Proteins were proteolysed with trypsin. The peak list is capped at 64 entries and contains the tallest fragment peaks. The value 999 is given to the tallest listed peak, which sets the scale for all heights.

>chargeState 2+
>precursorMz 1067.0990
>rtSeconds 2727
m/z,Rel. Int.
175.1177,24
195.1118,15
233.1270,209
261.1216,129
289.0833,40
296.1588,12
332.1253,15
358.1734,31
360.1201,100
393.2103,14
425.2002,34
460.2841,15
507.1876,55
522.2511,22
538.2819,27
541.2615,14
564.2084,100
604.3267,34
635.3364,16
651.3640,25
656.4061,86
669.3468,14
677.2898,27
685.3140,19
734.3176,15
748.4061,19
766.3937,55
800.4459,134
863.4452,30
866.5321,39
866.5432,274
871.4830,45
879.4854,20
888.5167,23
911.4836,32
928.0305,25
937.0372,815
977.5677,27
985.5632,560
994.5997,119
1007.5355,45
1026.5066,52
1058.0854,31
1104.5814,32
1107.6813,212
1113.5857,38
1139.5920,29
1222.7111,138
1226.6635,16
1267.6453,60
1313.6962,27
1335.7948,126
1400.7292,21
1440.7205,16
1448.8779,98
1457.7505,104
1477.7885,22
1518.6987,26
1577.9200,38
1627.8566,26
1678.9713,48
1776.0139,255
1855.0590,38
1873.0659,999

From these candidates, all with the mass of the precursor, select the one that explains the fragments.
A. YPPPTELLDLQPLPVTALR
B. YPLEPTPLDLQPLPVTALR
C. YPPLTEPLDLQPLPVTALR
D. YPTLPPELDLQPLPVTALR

A = YPPPTELLDLQPLPVTALR. The matched b and y ions number 24 for A, 17 for B, 20 for C and 17 for D.

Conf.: 99%
Annotation:
y1: 175.1177
int(PP): 195.1118
a2: 233.1270
b2: 261.1216
int(PPT): 296.1588
b3: 358.1734
int(PPPT): 393.2103
int(PPTE): 425.2002
y4: 460.2841
int(PPPTE): 522.2511
int(PPTEL): 538.2819
int(PPPTEL): 635.3364
int(PPTELL): 651.3640
y6: 656.4061
b6: 685.3140
y8: 866.5432
y16(2+): 888.5167
b8: 911.4836
y17-H2O(2+): 928.0305
y17(2+): 937.0372
y9-NH3: 977.5677
y18(2+): 985.5632
y9: 994.5997
b9: 1026.5066
p-H2O(2+): 1058.0854
y10: 1107.6813
b10: 1139.5920
y11: 1222.7111
b11: 1267.6453
y12: 1335.7948
y13: 1448.8779
b13: 1477.7885
y14: 1577.9200
y15: 1678.9713
y16: 1776.0139
y17-H2O: 1855.0590
y17: 1873.0659